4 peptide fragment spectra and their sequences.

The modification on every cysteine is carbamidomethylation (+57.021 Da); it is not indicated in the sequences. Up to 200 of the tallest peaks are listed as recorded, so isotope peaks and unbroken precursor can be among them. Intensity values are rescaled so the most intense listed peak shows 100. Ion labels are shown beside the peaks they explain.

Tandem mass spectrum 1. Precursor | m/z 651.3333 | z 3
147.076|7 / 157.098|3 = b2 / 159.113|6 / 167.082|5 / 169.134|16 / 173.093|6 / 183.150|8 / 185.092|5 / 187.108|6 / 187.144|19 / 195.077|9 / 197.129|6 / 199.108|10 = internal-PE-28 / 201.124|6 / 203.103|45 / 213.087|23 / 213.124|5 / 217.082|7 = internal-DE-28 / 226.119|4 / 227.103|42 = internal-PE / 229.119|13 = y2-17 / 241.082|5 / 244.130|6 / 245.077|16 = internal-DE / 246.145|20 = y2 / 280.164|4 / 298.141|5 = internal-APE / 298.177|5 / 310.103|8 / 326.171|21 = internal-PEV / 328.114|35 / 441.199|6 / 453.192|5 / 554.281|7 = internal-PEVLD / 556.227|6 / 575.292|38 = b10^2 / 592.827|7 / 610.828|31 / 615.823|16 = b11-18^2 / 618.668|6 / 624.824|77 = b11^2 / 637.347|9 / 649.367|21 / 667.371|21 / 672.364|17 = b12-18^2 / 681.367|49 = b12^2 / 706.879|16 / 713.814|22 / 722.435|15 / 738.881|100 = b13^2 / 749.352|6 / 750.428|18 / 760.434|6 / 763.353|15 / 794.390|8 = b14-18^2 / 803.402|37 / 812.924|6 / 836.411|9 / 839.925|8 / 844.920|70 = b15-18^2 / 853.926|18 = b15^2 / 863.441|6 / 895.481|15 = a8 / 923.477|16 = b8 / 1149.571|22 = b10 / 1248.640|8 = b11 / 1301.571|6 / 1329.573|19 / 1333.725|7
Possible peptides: {"VGTKRYM[+15.9949]APEVLDETIN": "90%"}
Molecular formula: C84H138N22O29S; Monoisotopic mass: 1950.9721 Da; Explained intensity: 52%; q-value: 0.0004; Neutral mass: 1950.978 Da

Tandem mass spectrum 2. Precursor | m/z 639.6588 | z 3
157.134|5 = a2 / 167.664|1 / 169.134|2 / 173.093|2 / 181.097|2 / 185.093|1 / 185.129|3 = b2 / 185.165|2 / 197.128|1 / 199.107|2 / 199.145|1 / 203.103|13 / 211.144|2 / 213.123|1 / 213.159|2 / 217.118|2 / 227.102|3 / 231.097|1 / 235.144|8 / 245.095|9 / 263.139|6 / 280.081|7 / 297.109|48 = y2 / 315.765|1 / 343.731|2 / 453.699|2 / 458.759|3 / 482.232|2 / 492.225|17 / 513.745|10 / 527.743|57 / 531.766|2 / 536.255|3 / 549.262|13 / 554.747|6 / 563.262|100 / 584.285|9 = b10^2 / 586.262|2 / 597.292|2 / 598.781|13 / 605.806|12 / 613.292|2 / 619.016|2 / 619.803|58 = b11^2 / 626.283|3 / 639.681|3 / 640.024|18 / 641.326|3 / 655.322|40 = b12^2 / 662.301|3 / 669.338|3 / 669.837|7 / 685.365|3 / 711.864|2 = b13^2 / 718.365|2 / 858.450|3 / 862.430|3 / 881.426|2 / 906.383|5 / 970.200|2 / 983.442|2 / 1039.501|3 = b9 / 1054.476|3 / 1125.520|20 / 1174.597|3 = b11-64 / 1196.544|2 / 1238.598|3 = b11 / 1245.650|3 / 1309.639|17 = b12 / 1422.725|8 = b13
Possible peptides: {"LAPM[+15.9949]YYRGAQAAIVVYD": "90%"}
Molecular formula: C88H133N21O25S; Monoisotopic mass: 1915.9502 Da; Explained intensity: 33%; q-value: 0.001; Neutral mass: 1915.955 Da

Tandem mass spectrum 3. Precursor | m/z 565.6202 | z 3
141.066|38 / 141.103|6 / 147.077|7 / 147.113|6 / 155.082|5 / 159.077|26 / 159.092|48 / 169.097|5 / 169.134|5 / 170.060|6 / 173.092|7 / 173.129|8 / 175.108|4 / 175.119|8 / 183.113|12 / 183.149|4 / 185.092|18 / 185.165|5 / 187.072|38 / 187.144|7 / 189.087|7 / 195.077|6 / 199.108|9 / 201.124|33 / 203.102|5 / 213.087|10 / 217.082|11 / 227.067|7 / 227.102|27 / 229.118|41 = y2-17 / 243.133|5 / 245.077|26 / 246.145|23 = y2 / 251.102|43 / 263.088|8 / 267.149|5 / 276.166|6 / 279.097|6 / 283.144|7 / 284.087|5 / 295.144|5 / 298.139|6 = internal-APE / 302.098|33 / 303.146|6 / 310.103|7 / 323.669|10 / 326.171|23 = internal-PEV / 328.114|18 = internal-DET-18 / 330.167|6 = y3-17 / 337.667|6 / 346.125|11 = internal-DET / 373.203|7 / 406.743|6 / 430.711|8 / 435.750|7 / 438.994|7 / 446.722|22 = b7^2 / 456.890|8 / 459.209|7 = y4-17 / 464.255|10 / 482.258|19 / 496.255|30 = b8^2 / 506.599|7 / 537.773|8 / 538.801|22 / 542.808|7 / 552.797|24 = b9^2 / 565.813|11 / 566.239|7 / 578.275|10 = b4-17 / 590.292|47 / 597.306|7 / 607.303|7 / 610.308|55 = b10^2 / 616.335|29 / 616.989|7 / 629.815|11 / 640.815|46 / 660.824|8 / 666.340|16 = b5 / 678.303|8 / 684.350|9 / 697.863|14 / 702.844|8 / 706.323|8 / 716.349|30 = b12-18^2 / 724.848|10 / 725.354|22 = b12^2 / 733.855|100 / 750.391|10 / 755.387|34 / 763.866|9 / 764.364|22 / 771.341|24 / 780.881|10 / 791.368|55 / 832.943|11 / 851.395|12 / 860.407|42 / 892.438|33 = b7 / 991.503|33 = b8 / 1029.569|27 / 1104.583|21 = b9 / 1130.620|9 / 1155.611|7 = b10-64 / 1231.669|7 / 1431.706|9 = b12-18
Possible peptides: {"KRYM[+15.9949]APEVLDETIN": "90%"}
Molecular formula: C73H119N19O25S; Monoisotopic mass: 1693.8345 Da; Explained intensity: 26%; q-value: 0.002; Neutral mass: 1693.839 Da

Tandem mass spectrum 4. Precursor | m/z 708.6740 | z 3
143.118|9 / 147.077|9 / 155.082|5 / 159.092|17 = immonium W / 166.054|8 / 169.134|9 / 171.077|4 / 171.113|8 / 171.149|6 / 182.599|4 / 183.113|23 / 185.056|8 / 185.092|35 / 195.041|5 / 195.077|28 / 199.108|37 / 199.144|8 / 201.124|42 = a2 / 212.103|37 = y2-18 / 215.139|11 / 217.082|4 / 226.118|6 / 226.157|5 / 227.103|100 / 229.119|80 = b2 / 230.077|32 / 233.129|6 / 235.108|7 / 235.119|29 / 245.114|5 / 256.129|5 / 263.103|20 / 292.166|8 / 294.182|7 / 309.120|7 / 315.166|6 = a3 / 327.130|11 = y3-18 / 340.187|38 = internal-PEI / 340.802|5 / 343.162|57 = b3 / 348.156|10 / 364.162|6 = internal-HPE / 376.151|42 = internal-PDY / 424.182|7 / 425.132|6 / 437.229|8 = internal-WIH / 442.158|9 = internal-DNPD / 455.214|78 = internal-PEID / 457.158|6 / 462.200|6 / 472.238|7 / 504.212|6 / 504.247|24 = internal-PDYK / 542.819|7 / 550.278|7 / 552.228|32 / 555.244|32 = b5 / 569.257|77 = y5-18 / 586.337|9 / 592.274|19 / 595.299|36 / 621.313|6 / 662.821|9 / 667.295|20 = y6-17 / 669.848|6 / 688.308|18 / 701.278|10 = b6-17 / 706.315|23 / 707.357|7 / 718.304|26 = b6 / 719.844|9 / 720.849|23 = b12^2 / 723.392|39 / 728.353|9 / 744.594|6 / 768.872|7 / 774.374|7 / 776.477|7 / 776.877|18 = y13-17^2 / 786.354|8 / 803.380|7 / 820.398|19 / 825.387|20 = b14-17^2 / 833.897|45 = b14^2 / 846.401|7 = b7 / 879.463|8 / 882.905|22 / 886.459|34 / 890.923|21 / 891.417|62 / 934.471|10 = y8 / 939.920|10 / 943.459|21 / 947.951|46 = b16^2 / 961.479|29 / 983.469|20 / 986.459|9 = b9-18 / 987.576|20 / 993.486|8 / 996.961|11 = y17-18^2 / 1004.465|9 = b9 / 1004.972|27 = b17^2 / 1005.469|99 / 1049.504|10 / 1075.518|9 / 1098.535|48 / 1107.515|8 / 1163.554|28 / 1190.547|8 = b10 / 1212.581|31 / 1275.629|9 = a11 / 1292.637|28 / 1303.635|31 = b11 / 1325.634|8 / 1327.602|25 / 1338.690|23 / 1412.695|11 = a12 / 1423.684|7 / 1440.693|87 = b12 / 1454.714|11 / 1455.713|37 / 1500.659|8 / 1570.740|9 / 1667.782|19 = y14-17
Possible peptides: {"IDNPDYKGTWIHPEIDNP": "99%"}
Molecular formula: C96H138N24O31; Monoisotopic mass: 2122.9960 Da; Explained intensity: 41%; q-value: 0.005; Neutral mass: 2123.000 Da

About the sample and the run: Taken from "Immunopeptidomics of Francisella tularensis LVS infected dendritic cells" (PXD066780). The study identifies MHC class II peptides from Francisella tularensis presented by mouse bone marrow-derived dendritic cells infected with the LVS strain or its dsbA deletion mutant, with lipopolysaccharide-stimulated uninfected cells as controls. It also compares the proteomes of in vitro cultured LVS and LVS dsbA mutant bacteria by label-free quantitation. The peptides under study were measured in the absence of a protease digestion step. Spectra were acquired on Q Exactive.